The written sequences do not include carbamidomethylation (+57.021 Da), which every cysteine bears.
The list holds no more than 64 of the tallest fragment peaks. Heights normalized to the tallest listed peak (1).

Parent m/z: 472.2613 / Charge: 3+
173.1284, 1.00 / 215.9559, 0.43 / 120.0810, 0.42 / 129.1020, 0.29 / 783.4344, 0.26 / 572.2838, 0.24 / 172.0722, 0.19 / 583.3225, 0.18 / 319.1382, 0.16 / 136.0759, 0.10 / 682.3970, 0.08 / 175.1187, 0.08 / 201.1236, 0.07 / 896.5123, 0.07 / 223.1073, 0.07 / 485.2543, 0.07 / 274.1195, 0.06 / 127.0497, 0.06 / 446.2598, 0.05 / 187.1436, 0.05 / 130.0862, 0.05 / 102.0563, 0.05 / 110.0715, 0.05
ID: SLGNFITVHDALK
Probability correct: 0.99
PTMs: none | Calculated monoisotopic mass: 1413.7616 Da | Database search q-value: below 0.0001 | Precursor neutral mass: 1413.762 Da | Stretches of unproven order: S1-L2, G3-F5, D10-K13
Ions assigned: 446.2598: y_4; 583.3225: y_5; 682.3970: y_6; 783.4344: y_7; 896.5123: y_8; 201.1236: b_2; 485.2543: b_9^2; 129.1020: y_1-H2O; 130.0862: y_1-NH3; 173.1284: a_2; 172.0722: internal GN; 319.1382: internal GNF; 110.0715: Imm-H; 120.0810: Imm-F

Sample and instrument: In terms of species, the sample is from Streptococcus mutans serotype C. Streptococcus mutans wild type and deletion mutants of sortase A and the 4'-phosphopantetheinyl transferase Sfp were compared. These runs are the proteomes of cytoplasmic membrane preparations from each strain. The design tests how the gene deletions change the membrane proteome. Conditions of this sample: material: cytoplasmic membrane; medium: Terleckyj defined medium; genotype: sfp deletion. Protease used: trypsin. Note that the instrument was Q Exactive HF.